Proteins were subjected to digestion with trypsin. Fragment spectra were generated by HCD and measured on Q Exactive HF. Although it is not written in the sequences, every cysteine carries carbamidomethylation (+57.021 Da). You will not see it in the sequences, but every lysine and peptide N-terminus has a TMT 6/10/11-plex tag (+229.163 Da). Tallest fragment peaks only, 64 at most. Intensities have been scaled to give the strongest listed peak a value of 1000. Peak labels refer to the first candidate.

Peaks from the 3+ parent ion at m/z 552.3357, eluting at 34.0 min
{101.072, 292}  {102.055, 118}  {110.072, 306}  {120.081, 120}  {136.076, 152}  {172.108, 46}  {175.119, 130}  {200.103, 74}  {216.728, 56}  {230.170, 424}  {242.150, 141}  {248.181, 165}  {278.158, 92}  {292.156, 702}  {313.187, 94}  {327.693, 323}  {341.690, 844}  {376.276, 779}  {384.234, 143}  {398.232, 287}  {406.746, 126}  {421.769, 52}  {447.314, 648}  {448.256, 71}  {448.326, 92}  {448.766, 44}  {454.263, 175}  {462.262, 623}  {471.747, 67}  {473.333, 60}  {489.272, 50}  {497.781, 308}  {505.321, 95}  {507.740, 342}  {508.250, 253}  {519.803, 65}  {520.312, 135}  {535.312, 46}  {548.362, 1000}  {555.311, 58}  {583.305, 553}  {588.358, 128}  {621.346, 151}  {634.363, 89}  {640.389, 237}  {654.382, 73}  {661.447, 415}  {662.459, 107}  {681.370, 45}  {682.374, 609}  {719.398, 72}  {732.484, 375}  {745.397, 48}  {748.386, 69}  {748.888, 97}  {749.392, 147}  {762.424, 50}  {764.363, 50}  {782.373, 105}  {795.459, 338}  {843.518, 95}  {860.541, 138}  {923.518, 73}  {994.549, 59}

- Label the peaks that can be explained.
  376.276  y1+
447.314  y2+
548.362  y3+
661.447  y4+
732.484  y5+
860.541  y6+
454.263  b2+
583.305  b3+
292.156  b3++
682.374  b4+
341.690  b4++
795.459  b5+
398.232  b5++
923.518  b6+
462.262  b6++
994.549  b7+
497.781  b7++
843.518  y6-NH3+
421.769  y6-H2O++
489.272  b7-NH3++
555.311  a3+
654.382  a4+
172.108  int(QA-CO)
200.103  int(QA)
242.150  int(IQ)
313.187  int(IQA)
101.072  imm(Q)
102.055  imm(E)
110.072  imm(H)
230.170  cleaved tag

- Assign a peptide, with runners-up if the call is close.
  1. SHEVIQALTAK (99%)

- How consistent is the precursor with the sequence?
  Expected m/z 552.3346; deviation +2.0 ppm.

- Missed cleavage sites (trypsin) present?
  No missed sites.